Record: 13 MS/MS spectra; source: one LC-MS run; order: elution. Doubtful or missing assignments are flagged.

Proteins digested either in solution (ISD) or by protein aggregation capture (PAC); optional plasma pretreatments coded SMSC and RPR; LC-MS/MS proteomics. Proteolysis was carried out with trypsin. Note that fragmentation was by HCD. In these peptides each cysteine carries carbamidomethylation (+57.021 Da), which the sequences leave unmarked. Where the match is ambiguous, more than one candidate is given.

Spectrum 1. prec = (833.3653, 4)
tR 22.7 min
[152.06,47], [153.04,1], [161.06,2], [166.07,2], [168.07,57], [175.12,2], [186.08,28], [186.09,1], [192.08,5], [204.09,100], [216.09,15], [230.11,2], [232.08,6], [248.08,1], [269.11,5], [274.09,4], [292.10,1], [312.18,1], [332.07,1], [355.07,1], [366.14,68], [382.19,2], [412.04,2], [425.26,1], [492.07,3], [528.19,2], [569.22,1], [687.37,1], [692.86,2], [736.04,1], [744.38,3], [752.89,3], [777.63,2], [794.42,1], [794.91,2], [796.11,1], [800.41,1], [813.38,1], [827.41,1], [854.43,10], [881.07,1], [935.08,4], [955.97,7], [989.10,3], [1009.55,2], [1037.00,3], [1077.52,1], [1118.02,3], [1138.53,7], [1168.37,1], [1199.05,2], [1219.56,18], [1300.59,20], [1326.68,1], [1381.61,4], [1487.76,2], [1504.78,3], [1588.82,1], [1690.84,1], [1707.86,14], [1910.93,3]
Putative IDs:
  MHLNGSNVQVLHR, glycosylated (about 1826 Da of glycan, composition uncertain) 0.90
Annotated peaks:
m/z 168.07: ox HexNAc-2H2O
m/z 175.12: y1
m/z 186.08: ox HexNAc-H2O
m/z 204.09: ox HexNAc
m/z 269.11: b2
m/z 312.18: y2
m/z 366.14: ox HexHexNAc
m/z 382.19: b3
m/z 425.26: y3
m/z 528.19: ox Hex2HexNAc
m/z 687.37: y12++
m/z 752.89: Y0++
m/z 854.43: Y1++
m/z 955.97: Y2++
m/z 1009.55: y9
m/z 1037.00: Y3++
m/z 1118.02: Y4++
m/z 1199.05: Y5++
m/z 1504.78: Y0
m/z 1707.86: Y1
m/z 1910.93: Y2

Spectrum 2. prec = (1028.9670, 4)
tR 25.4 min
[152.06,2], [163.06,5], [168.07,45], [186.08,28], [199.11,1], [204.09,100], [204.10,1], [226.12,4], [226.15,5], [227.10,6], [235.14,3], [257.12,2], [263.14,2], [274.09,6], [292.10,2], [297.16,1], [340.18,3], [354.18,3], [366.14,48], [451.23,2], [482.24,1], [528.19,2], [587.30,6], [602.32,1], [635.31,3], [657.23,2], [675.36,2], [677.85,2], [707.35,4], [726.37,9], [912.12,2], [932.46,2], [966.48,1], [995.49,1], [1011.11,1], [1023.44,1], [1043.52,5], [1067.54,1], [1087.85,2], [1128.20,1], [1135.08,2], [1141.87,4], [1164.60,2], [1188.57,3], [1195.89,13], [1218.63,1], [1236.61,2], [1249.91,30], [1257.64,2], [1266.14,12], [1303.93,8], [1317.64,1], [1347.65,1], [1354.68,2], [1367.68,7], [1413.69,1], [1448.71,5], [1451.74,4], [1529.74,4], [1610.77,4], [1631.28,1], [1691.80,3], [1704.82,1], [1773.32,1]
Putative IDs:
  VYPELPKPSISSNNSKPVEDK, glycosylated (about 1785 Da of glycan, composition uncertain) 0.90
Annotated peaks:
m/z 168.07: ox HexNAc-2H2O
m/z 186.08: ox HexNAc-H2O
m/z 199.11: int. PE-CO
m/z 204.09: ox HexNAc
m/z 226.15: int. PK
m/z 227.10: int. PE
m/z 235.14: a2
m/z 263.14: b2
m/z 340.18: int. PEL
m/z 366.14: ox HexHexNAc
m/z 528.19: ox Hex2HexNAc
m/z 587.30: y5
m/z 602.32: b5
m/z 912.12: Y2+++
m/z 1164.60: Y0++
m/z 1266.14: Y1++
m/z 1317.64: y12
m/z 1367.68: Y2++
m/z 1448.71: Y3++
m/z 1529.74: Y4++
m/z 1610.77: Y5++

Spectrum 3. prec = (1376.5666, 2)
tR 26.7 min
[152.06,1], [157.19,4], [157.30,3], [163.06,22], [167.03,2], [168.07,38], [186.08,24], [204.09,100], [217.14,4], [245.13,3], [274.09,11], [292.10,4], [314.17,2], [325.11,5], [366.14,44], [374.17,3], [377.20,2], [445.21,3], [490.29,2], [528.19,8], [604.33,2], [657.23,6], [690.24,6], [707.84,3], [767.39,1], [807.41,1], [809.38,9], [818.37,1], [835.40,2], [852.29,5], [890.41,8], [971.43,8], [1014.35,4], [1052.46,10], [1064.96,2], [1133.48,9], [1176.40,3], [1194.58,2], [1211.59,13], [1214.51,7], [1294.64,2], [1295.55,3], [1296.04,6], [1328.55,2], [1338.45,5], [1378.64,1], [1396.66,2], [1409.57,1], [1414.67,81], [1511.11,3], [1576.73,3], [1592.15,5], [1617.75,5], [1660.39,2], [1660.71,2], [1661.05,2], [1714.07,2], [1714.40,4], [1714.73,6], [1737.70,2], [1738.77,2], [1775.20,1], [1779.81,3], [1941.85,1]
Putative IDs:
  MLEAYNLTEK plus an N-glycan near 1541 Da; its composition is open 0.90
Annotated peaks:
m/z 168.07: ox HexNAc-2H2O
m/z 186.08: ox HexNAc-H2O
m/z 204.09: ox HexNAc
m/z 217.14: a2
m/z 245.13: b2
m/z 314.17: int. LEA
m/z 366.14: ox HexHexNAc
m/z 374.17: b3
m/z 377.20: y3
m/z 445.21: b4
m/z 490.29: y4
m/z 528.19: ox Hex2HexNAc
m/z 604.33: y5
m/z 707.84: Y1++
m/z 767.39: y6
m/z 807.41: a7
m/z 809.38: Y2++
m/z 818.37: b7-NH3
m/z 835.40: b7
m/z 890.41: Y3++
m/z 971.43: Y4++
m/z 1052.46: Y5++
m/z 1211.59: Y0
m/z 1414.67: Y1
m/z 1617.75: Y2
m/z 1779.81: Y3
m/z 1941.85: Y4

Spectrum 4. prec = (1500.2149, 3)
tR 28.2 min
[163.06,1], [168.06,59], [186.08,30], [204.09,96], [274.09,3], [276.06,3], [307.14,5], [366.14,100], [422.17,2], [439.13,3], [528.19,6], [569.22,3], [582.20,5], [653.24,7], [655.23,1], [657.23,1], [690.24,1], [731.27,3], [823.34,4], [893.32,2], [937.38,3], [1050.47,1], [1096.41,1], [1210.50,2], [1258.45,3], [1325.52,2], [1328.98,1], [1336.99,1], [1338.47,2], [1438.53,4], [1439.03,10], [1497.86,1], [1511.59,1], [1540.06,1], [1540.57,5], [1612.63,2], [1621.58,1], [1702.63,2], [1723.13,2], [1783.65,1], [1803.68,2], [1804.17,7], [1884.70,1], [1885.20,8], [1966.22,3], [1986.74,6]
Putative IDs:
  CDYYGCN[Glycan:HexNAc5Hex5]QTADDCLNGLACDCK 0.90
Annotated peaks:
m/z 168.06: ox HexNAc-2H2O
m/z 186.08: ox HexNAc-H2O
m/z 204.09: ox HexNAc
m/z 276.06: b2
m/z 307.14: y2
m/z 366.14: ox HexHexNAc
m/z 422.17: y3
m/z 439.13: b3
m/z 528.19: ox Hex2HexNAc
m/z 582.20: y4
m/z 653.24: y5
m/z 823.34: y7
m/z 937.38: y8
m/z 1050.47: y9
m/z 1210.50: y10
m/z 1325.52: y11
m/z 1336.99: Y0++
m/z 1438.53: Y1++
m/z 1439.03: Y1++ iso1
m/z 1511.59: y13
m/z 1540.06: Y2++
m/z 1540.57: Y2++ iso1
m/z 1612.63: y14

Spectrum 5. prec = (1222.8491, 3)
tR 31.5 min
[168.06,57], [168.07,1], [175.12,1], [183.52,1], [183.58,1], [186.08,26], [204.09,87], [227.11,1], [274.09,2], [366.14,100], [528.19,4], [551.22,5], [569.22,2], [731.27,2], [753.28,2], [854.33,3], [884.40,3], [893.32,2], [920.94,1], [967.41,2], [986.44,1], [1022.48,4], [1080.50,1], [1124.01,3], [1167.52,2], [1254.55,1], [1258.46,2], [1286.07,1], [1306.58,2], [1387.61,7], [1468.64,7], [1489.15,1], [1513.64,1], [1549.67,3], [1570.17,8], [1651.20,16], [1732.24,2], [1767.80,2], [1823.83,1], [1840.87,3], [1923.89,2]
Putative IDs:
  YLPVN[Glycan:HexNAc5Hex5]SSLLTSDCSER 0.90
Annotated peaks:
m/z 168.06: ox HexNAc-2H2O
m/z 175.12: y1
m/z 186.08: ox HexNAc-H2O
m/z 204.09: ox HexNAc
m/z 366.14: ox HexHexNAc
m/z 528.19: ox Hex2HexNAc
m/z 551.22: y4
m/z 753.28: y6
m/z 854.33: y7
m/z 920.94: Y0++
m/z 967.41: y8
m/z 1022.48: Y1++
m/z 1080.50: y9
m/z 1124.01: Y2++
m/z 1167.52: y10
m/z 1254.55: y11
m/z 1286.07: Y4++
m/z 1840.87: Y0

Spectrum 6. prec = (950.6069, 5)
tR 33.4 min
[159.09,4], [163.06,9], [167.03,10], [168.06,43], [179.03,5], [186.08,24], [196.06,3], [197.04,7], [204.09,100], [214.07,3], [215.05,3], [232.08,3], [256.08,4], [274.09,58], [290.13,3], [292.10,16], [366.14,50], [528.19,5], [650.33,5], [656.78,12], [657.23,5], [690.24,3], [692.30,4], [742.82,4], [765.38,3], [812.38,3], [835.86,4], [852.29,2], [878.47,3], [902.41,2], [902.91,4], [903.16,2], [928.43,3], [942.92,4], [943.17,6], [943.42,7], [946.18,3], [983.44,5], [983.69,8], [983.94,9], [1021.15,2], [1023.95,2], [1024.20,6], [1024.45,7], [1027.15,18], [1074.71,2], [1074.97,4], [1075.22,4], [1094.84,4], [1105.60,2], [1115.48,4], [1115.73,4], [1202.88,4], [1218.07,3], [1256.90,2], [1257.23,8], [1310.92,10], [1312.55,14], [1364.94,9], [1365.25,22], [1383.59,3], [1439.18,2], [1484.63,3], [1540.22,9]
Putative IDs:
  AEIHGGSLIN[Glycan:HexNAc3Hex6NeuAc1]LTWTAPGDDYDHGTAHK 0.90
Annotated peaks:
m/z 159.09: imm(W)
m/z 168.06: ox HexNAc-2H2O
m/z 186.08: ox HexNAc-H2O
m/z 204.09: ox HexNAc
m/z 274.09: ox NeuAc-H2O
m/z 292.10: ox NeuAc
m/z 366.14: ox HexHexNAc
m/z 528.19: ox Hex2HexNAc
m/z 650.33: y6
m/z 656.78: y12++
m/z 657.23: ox HexHexNAcNeuAc
m/z 692.30: y13++
m/z 742.82: y14++
m/z 765.38: b8
m/z 835.86: y15++
m/z 878.47: b9
m/z 902.41: Y4++++
m/z 928.43: y8
m/z 942.92: y17++
m/z 943.42: y17++ iso1
m/z 1027.15: Y1+++
m/z 1094.84: Y2+++
m/z 1105.60: b11
m/z 1202.88: Y4+++
m/z 1256.90: Y5+++
m/z 1257.23: Y5+++ iso1
m/z 1312.55: y12
m/z 1383.59: y13
m/z 1484.63: y14
m/z 1540.22: Y1++

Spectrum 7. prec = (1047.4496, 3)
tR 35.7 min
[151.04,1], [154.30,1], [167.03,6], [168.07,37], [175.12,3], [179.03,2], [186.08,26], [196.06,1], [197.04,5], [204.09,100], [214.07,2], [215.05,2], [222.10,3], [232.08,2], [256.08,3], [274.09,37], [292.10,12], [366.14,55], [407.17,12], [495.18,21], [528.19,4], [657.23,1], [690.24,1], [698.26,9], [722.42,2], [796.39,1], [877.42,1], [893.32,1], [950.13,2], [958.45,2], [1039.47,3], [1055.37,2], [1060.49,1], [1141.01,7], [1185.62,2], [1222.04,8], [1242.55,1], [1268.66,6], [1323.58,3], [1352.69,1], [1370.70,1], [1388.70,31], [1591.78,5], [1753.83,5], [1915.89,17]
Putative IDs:
  SYN[Glycan:HexNAc5Hex4NeuAc1]VTSVLFR 0.90
Annotated peaks:
m/z 168.07: ox HexNAc-2H2O
m/z 175.12: y1
m/z 186.08: ox HexNAc-H2O
m/z 204.09: ox HexNAc
m/z 274.09: ox NeuAc-H2O
m/z 292.10: ox NeuAc
m/z 366.14: ox HexHexNAc
m/z 528.19: ox Hex2HexNAc
m/z 657.23: ox HexHexNAcNeuAc
m/z 722.42: y6
m/z 796.39: Y2++
m/z 877.42: Y3++
m/z 958.45: Y4++
m/z 1039.47: Y5++
m/z 1185.62: Y0
m/z 1388.70: Y1
m/z 1591.78: Y2
m/z 1753.83: Y3
m/z 1915.89: Y4

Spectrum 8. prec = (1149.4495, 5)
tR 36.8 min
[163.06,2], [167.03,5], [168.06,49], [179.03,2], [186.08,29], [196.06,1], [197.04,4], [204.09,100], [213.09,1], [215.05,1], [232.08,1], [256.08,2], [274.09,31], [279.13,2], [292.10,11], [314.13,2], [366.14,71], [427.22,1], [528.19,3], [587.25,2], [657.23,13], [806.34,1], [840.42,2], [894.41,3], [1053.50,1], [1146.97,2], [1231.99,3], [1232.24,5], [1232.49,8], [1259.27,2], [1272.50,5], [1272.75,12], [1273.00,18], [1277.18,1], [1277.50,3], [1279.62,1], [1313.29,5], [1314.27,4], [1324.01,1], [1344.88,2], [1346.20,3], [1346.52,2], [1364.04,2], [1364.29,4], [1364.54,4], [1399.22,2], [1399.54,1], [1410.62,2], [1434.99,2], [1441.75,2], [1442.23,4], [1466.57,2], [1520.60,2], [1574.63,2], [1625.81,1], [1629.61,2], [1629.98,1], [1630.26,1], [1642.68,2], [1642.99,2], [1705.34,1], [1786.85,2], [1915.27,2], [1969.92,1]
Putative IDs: no peptide assigned

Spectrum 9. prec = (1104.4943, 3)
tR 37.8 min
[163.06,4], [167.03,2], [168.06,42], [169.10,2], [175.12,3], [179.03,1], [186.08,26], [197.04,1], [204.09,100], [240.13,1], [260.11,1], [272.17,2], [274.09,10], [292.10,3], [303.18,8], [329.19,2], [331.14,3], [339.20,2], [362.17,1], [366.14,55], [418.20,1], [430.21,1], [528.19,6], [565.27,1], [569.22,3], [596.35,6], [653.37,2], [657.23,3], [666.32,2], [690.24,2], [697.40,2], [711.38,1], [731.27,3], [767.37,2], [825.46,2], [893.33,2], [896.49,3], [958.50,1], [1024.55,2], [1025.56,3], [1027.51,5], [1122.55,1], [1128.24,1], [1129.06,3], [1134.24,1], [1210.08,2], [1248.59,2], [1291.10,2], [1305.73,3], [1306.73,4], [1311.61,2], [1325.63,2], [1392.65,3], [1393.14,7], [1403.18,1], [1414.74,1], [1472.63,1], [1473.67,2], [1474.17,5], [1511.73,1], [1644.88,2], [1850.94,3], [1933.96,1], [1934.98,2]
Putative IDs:
  GLCVLSVGANLTTFDGAR plus an N-glycan near 1461 Da; its composition is open 0.90
Annotated peaks:
m/z 168.06: ox HexNAc-2H2O
m/z 175.12: y1
m/z 186.08: ox HexNAc-H2O
m/z 204.09: ox HexNAc
m/z 260.11: int. CV
m/z 303.18: y3
m/z 331.14: b3
m/z 366.14: ox HexHexNAc
m/z 418.20: y4
m/z 430.21: b4
m/z 528.19: ox Hex2HexNAc
m/z 565.27: y5
m/z 666.32: y6
m/z 767.37: y7
m/z 1027.51: Y1++
m/z 1122.55: y11
m/z 1129.06: Y2++
m/z 1210.08: Y3++
m/z 1291.10: Y4++
m/z 1850.94: Y0

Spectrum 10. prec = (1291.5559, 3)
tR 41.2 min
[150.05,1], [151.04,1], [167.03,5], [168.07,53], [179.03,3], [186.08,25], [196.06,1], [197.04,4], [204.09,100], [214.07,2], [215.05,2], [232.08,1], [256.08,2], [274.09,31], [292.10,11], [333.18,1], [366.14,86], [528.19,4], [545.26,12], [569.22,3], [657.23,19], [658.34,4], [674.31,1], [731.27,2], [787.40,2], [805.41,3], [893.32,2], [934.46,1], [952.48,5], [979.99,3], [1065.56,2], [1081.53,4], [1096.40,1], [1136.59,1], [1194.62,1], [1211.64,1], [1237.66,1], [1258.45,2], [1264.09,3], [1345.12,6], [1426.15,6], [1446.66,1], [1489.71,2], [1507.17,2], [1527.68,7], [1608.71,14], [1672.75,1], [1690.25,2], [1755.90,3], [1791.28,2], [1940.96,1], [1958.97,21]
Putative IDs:
  YLGN[Glycan:HexNAc5Hex5NeuAc1]ATAIFFLPDEGK 0.90
Annotated peaks:
m/z 168.07: ox HexNAc-2H2O
m/z 186.08: ox HexNAc-H2O
m/z 204.09: ox HexNAc
m/z 274.09: ox NeuAc-H2O
m/z 292.10: ox NeuAc
m/z 333.18: y3
m/z 366.14: ox HexHexNAc
m/z 528.19: ox Hex2HexNAc
m/z 545.26: y5
m/z 657.23: ox HexHexNAcNeuAc
m/z 658.34: y6
m/z 674.31: b7-NH3
m/z 787.40: b8-NH3
m/z 805.41: y7
m/z 934.46: b9-NH3
m/z 952.48: y8
m/z 979.99: Y1++
m/z 1065.56: y9
m/z 1081.53: b10-NH3
m/z 1136.59: y10
m/z 1194.62: b11-NH3
m/z 1211.64: b11
m/z 1755.90: Y0
m/z 1958.97: Y1

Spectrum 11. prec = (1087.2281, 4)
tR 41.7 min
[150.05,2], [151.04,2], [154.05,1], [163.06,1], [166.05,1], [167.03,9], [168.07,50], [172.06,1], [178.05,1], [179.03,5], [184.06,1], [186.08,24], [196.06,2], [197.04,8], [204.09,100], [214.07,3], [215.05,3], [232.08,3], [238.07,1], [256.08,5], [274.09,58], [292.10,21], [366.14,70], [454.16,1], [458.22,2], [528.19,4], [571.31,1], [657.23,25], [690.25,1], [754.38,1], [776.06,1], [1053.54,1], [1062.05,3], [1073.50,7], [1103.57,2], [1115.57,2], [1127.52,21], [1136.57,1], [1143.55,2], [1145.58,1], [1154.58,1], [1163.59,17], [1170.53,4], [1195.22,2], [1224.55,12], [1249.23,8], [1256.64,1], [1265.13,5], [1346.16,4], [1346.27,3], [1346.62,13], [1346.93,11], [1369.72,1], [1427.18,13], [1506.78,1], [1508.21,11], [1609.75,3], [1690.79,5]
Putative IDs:
  VDKDLQSLEDILHQVENK with an N-glycan of about 2223 Da, composition not settled 0.90
Annotated peaks:
m/z 168.07: ox HexNAc-2H2O
m/z 186.08: ox HexNAc-H2O
m/z 204.09: ox HexNAc
m/z 366.14: ox HexHexNAc
m/z 458.22: b4
m/z 528.19: ox Hex2HexNAc
m/z 571.31: b5
m/z 754.38: y6
m/z 776.06: Y1+++
m/z 1062.05: Y0++
m/z 1143.55: b10
m/z 1163.59: Y1++
m/z 1256.64: b11
m/z 1265.13: Y2++
m/z 1346.16: Y3++
m/z 1369.72: b12
m/z 1427.18: Y4++
m/z 1506.78: b13
m/z 1508.21: Y5++

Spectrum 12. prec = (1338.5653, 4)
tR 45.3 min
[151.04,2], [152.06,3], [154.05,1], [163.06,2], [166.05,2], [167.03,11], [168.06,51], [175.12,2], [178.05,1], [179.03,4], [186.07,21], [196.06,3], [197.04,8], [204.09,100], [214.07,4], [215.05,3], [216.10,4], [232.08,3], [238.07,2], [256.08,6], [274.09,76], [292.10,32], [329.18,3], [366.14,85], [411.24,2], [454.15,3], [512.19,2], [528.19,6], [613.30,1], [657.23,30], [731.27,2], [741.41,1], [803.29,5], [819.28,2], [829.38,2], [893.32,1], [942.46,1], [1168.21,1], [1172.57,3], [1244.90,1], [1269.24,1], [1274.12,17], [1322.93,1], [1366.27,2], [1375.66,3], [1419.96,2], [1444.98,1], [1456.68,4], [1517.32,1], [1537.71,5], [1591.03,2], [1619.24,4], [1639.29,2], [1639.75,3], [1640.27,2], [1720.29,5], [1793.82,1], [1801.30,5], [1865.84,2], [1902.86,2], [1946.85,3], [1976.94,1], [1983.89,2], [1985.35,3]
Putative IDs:
  SQILEGLGFN[Glycan:HexNAc5Hex6Fuc1NeuAc3]LTELSESDVHR 0.90
Annotated peaks:
m/z 168.06: ox HexNAc-2H2O
m/z 175.12: y1
m/z 186.07: ox HexNAc-H2O
m/z 204.09: ox HexNAc
m/z 216.10: b2
m/z 274.09: ox NeuAc-H2O
m/z 292.10: ox NeuAc
m/z 329.18: b3
m/z 366.14: ox HexHexNAc
m/z 411.24: y3
m/z 512.19: ox HexHexNAcFuc
m/z 528.19: ox Hex2HexNAc
m/z 613.30: y5
m/z 657.23: ox HexHexNAcNeuAc
m/z 741.41: b7
m/z 829.38: y7
m/z 942.46: y8
m/z 1274.12: Y1++
m/z 1375.66: Y2++
m/z 1456.68: Y3++
m/z 1537.71: Y4++

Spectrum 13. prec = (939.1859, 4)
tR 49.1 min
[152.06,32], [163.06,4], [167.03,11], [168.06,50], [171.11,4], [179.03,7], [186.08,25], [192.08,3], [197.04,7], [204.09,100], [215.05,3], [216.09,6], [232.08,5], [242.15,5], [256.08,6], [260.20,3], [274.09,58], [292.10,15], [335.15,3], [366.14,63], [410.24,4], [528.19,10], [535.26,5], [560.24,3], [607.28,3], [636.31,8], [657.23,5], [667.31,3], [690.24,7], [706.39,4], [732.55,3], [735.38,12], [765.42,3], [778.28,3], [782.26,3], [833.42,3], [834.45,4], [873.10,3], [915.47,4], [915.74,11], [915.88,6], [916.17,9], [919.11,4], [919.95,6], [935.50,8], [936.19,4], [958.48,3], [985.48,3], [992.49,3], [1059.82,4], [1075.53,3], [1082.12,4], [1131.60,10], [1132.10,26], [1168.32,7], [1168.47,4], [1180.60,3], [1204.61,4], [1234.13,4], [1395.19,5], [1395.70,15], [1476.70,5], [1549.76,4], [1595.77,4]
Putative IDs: none found